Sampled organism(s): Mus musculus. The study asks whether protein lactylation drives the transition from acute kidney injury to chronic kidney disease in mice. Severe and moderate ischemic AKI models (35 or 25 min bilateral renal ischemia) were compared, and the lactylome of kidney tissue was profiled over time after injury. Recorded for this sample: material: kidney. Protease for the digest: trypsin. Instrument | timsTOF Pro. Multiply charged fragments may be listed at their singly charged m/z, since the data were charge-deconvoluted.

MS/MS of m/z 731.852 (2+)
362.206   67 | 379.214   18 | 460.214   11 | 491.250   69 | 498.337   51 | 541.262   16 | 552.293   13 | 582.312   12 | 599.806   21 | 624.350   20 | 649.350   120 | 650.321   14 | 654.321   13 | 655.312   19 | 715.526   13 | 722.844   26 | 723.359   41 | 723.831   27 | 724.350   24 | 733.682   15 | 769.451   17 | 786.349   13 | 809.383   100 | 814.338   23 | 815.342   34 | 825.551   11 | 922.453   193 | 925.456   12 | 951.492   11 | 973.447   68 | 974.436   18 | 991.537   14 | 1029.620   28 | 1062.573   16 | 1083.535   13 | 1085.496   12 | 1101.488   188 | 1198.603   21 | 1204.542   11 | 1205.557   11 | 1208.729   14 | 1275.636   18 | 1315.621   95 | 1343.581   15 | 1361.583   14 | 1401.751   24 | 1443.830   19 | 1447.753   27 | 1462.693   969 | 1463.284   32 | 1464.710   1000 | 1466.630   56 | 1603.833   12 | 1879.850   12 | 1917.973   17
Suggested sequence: FK[hydroxyisobutyryl]EYC[Carbamidomethyl]PMVFR
Confidence in the match: good, 90%
Chemical formula: C68H99N15O17S2; Calculated mass: 1461.6785 Da; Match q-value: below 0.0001; Order not shown by the fragments: M7-R10
Fragment matches: 362.206 -> b2; 491.250 -> b3; 552.293 -> y4; 649.350 -> y5; 654.321 -> b4; 722.844 -> precursor-H2O 2+; 786.349 -> a5; 809.383 -> y6; 814.338 -> b5; 1101.488 -> y8; 1315.621 -> y9; 1462.693 -> precursor